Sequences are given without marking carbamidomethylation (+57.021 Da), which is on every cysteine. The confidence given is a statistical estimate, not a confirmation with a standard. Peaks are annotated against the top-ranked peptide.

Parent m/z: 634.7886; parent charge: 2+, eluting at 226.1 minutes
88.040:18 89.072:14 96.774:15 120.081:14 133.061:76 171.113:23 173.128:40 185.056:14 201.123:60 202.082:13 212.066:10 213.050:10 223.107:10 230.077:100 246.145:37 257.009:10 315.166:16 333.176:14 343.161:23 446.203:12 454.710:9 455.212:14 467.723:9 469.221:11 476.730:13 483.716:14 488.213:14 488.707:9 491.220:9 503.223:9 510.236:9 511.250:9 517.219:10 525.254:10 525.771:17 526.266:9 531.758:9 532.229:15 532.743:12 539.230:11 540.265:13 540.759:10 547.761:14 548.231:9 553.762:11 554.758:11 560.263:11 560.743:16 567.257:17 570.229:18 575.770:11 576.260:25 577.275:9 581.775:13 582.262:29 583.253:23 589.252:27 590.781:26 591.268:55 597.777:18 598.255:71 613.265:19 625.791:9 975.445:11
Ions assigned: no assignments
Interpretation: unassigned
Neutral mass: 1267.563 Da

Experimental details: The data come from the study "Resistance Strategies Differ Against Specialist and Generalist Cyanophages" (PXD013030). Experimental condition: organism: Synechococcus; treatment: cyanophage infection. Protease: trypsin. Instrument: Q Exactive, HCD.